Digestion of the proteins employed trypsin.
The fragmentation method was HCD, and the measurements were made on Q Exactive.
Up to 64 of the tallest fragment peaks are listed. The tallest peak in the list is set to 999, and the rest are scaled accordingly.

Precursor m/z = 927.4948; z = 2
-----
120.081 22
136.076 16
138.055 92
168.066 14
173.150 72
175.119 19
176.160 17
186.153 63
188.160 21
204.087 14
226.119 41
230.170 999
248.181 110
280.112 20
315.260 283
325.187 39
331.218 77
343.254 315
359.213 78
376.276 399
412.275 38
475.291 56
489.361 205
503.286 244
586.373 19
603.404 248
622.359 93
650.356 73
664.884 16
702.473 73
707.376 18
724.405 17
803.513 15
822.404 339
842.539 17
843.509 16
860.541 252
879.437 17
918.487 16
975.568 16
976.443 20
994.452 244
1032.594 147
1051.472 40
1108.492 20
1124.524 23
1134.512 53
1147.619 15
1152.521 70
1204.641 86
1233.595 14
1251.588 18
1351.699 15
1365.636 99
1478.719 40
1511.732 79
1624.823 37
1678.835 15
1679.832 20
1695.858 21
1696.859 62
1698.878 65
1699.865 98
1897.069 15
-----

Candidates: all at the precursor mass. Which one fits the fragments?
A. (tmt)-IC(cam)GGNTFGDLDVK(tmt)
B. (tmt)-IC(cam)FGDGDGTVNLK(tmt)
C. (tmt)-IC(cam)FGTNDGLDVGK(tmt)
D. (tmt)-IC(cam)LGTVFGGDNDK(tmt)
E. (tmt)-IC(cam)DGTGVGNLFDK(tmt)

Option B. Number of matched b and y ions: 6 for A, 23 for B, 10 for C, 6 for D and 6 for E.

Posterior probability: 99%
Fragment matches: [(230.170, "tag ion"), (376.276, "y1"), (822.404, "b5"), (343.254, "b1"), (315.260, "a1"), (860.541, "y6"), (603.404, "y3"), (503.286, "b2"), (994.452, "b7"), (489.361, "y2"), (1032.594, "y8"), (1365.636, "b11"), (622.359, "a3"), (1204.641, "y10"), (1511.732, "y12"), (650.356, "b3"), (702.473, "y4"), (1152.521, "b9"), (475.291, "a2"), (1134.512, "b9-H2O"), (1051.472, "b8"), (1478.719, "b12"), (1124.524, "a9"), (120.081, "F immonium"), (976.443, "b7-H2O"), (586.373, "y3-NH3"), (707.376, "b4"), (1251.588, "b10"), (842.539, "y6-H2O"), (975.568, "y7"), (918.487, "prec-H2O²⁺"), (843.509, "y6-NH3"), (1351.699, "y11"), (1147.619, "y9"), (803.513, "y5")]